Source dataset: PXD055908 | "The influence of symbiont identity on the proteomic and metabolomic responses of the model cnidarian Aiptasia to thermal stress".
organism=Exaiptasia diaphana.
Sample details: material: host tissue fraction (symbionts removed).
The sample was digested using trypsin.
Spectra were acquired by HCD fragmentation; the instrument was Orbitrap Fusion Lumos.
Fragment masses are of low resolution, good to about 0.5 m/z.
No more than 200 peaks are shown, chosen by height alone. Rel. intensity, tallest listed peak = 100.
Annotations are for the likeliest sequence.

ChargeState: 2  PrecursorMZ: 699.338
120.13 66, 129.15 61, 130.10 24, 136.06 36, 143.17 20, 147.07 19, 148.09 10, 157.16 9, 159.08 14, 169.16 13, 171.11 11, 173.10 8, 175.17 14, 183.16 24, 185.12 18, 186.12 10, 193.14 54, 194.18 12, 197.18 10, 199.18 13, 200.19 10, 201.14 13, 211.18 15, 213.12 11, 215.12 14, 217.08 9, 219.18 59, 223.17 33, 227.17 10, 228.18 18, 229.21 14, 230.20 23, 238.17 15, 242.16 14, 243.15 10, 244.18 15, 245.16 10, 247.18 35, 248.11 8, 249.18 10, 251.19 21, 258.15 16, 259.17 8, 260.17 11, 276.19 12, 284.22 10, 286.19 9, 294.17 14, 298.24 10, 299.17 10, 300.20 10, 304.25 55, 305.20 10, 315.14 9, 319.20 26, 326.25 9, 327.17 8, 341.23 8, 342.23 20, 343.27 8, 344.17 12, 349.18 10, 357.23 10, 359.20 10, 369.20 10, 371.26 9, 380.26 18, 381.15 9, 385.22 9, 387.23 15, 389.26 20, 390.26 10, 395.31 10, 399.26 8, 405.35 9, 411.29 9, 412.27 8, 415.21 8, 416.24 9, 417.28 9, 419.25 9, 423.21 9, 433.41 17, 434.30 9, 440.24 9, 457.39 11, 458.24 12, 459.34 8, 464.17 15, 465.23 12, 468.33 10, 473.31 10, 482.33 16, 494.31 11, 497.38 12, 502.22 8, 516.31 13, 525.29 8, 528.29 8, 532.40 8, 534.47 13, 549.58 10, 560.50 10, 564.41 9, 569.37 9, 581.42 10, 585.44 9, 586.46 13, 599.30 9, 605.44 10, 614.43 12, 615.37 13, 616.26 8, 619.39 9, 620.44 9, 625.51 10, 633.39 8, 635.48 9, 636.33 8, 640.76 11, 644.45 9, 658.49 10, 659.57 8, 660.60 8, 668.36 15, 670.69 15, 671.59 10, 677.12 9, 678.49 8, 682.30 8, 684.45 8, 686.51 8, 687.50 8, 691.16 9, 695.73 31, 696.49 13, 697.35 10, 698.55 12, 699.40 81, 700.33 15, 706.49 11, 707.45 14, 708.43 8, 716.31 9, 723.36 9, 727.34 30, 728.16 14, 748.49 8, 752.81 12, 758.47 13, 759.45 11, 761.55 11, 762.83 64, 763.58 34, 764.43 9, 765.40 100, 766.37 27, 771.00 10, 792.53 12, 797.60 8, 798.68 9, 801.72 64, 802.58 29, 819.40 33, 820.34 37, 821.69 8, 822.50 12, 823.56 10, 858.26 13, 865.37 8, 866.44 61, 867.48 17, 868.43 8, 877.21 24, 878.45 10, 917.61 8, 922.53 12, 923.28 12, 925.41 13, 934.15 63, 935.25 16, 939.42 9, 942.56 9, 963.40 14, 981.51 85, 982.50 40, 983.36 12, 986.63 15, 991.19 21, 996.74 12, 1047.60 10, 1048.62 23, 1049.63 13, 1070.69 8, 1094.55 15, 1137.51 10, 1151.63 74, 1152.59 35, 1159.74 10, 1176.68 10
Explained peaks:
175.17 y1 +R
319.20 y3 +SG
434.30 y4 +D
581.42 y5 +F
668.36 y6 +S
765.40 y7 +P
866.44 y8 +T
981.51 y9 +D
1094.55 y10 +I
1151.63 y11 +G
247.18 b2 +VF
304.25 b3 +G
417.28 b4 +I
532.40 b5 +D
633.39 b6 +T
157.16 y1-H2O
748.49 y7-NH3
286.19 b3-H2O
399.26 b4-H2O
615.37 b6-H2O
219.18 a2
276.19 a3
389.26 a4
120.13 Imm-F
766.37 y7 13C
867.48 y8 13C
982.50 y9 13C
1152.59 y11 13C
Interpretation: VFGIDTPSFDSGR 0.99
Elemental formula: C62H92N16O21 | Calculated monoisotopic mass: 1396.6623 Da | Intensity explained: 26% | Backbone bonds with an ion: 10 of 12 | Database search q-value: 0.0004 | Neutral mass: 1396.661 Da | Residues whose order the peaks leave open: V1-F2, S11-G12